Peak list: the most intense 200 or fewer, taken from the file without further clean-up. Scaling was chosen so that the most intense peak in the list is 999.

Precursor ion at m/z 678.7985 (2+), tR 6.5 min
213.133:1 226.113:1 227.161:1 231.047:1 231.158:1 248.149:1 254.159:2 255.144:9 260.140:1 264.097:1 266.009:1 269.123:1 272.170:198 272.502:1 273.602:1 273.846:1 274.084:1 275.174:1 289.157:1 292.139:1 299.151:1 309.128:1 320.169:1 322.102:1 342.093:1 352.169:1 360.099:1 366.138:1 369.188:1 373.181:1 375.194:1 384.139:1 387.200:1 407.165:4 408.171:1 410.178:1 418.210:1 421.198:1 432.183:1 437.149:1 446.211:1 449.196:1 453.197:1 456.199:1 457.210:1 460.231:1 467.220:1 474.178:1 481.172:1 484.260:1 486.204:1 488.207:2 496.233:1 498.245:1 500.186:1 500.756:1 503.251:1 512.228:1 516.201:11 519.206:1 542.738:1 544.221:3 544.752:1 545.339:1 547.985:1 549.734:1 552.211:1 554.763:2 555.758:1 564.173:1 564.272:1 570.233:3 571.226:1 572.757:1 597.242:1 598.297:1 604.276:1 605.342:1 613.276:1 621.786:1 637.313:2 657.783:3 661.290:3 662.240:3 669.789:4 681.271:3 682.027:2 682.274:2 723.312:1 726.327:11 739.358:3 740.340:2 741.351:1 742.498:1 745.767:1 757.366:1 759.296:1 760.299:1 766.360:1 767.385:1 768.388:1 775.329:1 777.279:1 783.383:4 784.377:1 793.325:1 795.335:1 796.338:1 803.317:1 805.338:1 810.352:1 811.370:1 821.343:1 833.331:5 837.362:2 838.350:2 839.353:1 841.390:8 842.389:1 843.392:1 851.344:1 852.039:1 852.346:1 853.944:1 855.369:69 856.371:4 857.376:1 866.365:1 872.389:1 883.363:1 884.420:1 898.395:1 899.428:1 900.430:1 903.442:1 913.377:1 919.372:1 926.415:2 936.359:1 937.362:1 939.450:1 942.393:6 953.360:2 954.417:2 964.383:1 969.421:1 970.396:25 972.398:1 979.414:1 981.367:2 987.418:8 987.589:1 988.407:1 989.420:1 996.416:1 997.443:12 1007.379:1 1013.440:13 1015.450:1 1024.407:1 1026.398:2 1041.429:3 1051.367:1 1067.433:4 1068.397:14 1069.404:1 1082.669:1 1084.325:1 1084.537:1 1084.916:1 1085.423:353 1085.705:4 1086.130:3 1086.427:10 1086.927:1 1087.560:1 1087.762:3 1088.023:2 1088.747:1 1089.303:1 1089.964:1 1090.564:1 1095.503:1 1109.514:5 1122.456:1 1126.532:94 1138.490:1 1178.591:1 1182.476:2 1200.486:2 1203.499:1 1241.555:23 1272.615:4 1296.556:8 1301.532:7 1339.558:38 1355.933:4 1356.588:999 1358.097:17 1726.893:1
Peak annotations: {"1356.59": "prec+", "1085.42": "b(9)+", "272.17": "y(2)+", "1126.53": "y(9)+", "970.40": "b(8)+", "1241.56": "y(10)+", "1068.40": "b(9)-NH3+", "516.20": "b(4)+", "1086.43": "b(9)+ M+1", "255.14": "y(2)-NH3+", "841.39": "y(7)+", "1109.51": "y(9)-NH3+", "833.33": "b(7)+", "669.79": "prec-H2O++", "407.17": "int(PGHD)", "662.24": "b(5)-NH3+", "488.21": "a(4)+", "254.16": "y(2)-H2O+", "953.36": "b(8)-NH3+", "554.76": "y(9)-H2O++", "1182.48": "b(10)+", "842.39": "y(7)+ M+1", "1069.40": "b(9)-NH3+ M+1", "759.30": "b(6)-NH3+", "805.34": "a(7)+", "360.10": "b(3)+", "387.20": "y(3)+", "408.17": "int(PGHD) M+1", "760.30": "b(6)-NH3+ M+1", "843.39": "y(7)+ M+2", "342.09": "b(3)-H2O+", "292.14": "int(PGH)", "421.20": "y(7)++", "369.19": "y(3)-H2O+"}
Possible sequences:
- DDERYPGHDPR 99%
Mods: none
Calculated mass: 1355.5854 Da
Precursor mass error: -2.2 ppm
Cleavages seen: 8 of 10
Measured neutral mass: 1355.582 Da
Residues whose order the peaks leave open: Y5-G7

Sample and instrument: Proteins were proteolysed with trypsin. Analysis was carried out on timsTOF Pro.